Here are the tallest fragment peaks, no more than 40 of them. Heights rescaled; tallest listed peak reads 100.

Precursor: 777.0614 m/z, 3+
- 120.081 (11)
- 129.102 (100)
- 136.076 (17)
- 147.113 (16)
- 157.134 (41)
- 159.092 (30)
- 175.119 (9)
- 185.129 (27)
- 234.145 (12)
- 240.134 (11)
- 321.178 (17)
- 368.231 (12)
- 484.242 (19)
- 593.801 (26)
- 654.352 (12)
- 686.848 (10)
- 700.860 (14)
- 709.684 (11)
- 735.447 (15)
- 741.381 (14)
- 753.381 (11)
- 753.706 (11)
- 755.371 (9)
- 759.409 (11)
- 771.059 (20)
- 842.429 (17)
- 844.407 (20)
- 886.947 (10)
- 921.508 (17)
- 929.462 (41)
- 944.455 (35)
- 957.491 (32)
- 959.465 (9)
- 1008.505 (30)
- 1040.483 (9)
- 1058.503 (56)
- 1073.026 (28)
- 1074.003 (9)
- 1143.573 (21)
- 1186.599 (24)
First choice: ALEKDASELWKESTSGIYSSK (firm, 99%)
Molecular formula: C102H161N25O37
Monoisotopic mass: 2328.1485 Da
Error: +5.9 ppm
Cleavages seen: 17 of 20
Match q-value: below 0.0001
Source protein: tRNA (pseudouridine(54)-N(1))-methyltransferase (trmY, Q6LYR4)
Location: 90-110
Measured neutral mass: 2328.162 Da
Peak assignments: {"y1": 147.11, "y2": 234.15, "y3": 321.18, "y4": 484.24, "y6": 654.35, "y7": 741.38, "y8": 842.43, "y9": 929.46, "y10": 1058.50, "y11": 1186.60, "y11(2+)": 593.80, "y12(2+)": 686.85, "y16(2+)": 886.95, "y17(2+)": 944.46, "y18(2+)": 1008.51, "y19(2+)": 1073.03, "y20(3+)": 753.38, "b2": 185.13, "b8": 844.41, "b9": 957.49, "b10": 1143.57, "b12(2+)": 700.86, "y1-H2O": 129.10, "a2": 157.13, "precursor-H2O(3+)": 771.06, "imm Y": 136.08, "imm W": 159.09}

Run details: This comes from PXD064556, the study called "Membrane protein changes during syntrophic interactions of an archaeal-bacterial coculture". Species in the dataset: Nitratidesulfovibrio vulgaris str. Hildenborough and Methanococcus maripaludis S2. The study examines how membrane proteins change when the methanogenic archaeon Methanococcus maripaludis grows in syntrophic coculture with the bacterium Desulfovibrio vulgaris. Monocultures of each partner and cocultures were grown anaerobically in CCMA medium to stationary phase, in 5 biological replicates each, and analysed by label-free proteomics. Recorded for this sample: treatment: monoculture; material: whole cells; medium: CCMA medium, anaerobic, 37 °C; time: stationary phase. Peptides were generated by digestion with trypsin. Fragmentation by HCD; spectra measured on Orbitrap Exploris 480.